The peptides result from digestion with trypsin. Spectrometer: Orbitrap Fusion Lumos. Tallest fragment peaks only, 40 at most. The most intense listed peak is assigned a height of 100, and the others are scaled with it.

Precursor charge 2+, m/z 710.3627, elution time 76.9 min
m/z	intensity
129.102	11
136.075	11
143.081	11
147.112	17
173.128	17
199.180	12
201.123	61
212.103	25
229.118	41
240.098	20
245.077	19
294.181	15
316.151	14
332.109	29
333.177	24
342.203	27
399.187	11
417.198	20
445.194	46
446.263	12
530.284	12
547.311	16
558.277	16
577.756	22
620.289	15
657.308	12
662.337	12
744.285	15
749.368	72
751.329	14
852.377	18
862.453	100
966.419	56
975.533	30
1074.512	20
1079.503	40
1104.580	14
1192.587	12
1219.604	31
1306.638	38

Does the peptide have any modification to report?
No modifications to list.

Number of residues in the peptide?
13 residues.

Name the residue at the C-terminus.
K, lysine.

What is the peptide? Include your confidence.
ISDEILSDTIGEK (99%)

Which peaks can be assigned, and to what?
862.45 y8; 749.37 y7; 201.12 b2; 445.19 b4; 1306.64 y12; 1219.60 y11; 975.53 y9; 332.11 int SDE; 333.18 y3; 417.20 a4; 245.08 int DE; 147.11 y1; 173.13 a2; 547.31 y5; 558.28 b5; 316.15 b3; 1104.58 y10; 530.28 y5-NH3; 446.26 y4; 662.34 y6; 129.10 y1-H2O
Likely interfering peptide: DLLLNTMSQEEK (2+), giving 229.12 b2; 342.20 b3; 620.29 y5; 751.33 y6; 852.38 y7; 966.42 y8; 1079.50 y9; 1192.59 y10